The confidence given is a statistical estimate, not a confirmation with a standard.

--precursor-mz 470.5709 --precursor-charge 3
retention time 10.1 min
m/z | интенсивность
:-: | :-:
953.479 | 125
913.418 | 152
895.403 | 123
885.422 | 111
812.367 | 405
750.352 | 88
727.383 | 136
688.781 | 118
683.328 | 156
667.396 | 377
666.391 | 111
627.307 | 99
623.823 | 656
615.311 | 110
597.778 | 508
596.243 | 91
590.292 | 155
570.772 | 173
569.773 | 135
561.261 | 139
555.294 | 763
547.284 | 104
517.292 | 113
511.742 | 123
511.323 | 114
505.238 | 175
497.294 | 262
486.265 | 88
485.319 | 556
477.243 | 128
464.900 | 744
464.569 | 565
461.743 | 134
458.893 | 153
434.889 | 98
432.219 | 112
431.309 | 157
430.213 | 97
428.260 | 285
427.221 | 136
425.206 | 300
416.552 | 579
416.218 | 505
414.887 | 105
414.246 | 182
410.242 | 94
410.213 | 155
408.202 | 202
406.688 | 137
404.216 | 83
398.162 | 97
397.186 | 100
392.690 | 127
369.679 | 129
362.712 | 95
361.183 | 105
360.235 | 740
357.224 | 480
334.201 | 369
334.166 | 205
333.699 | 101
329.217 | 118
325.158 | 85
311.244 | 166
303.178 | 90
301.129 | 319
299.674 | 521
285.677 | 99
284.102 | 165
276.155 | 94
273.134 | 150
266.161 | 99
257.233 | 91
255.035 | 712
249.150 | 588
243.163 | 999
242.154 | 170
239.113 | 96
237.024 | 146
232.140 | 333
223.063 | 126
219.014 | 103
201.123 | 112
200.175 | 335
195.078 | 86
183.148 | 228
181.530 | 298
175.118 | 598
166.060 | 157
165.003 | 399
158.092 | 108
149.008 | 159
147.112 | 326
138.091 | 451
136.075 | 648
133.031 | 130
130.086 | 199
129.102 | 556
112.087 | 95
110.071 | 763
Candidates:
  YHRPEETHKGR | confident, 99%
PTMs: none
Theoretical neutral mass: 1408.6960 Da
Precursor mass error: -3.6 ppm
Intensity explained: 43%
Bond coverage: 9 of 10
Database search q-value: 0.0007
From protein: Cell division cycle and apoptosis regulator protein 1 (CCAR1, Q8IX12)
Position in protein: 550-560
Protein's organism: Homo sapiens
Precursor neutral mass: 1408.691 Da
Order not fixed by the main ion series: P4-E5
Ion assignments:
  110.071 imm(H)
  112.087 imm(R-NH3)
  136.075 imm(Y)
  158.092 y1-NH3
  175.118 y1
  232.140 y2
  249.150 y4++
  273.134 a2
  299.674 y5++
  301.129 b2
  360.235 y3
  406.688 b6++
  416.218 y10+++
  416.552 y10+++ isotope
  464.569 parent-H2O+++
  464.900 parent-NH3+++
  477.243 y8++
  497.294 y4
  555.294 y9++
  615.311 y10-NH3++
  623.823 y10++
  683.328 b5
  727.383 y6
  812.367 b6
  885.422 a7
  895.403 b7-H2O
  913.418 b7
  953.479 y8

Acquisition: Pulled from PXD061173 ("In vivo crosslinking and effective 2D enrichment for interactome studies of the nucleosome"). Species: Homo sapiens. K562 cells crosslinked with 2 mM DSBSO, FASP LysC/trypsin digestion, DBCO magnetic bead affinity enrichment, SEC fractionation; Aurora 25 cm C18 nanoLC, Orbitrap Eclipse with FAIMS, positive-mode DDA Top10 with stepped HCD. Experimental condition: strain: K562; material: whole cells; treatment: in vivo crosslinking with DSBSO; dose: 2 mM DSBSO; extract: DBCO bead affinity enrichment of crosslinked peptides, size exclusion fractionation; fraction: SEC fraction 9. Digestion was done with trypsin. Instrument = Orbitrap Eclipse; fragmentation = HCD.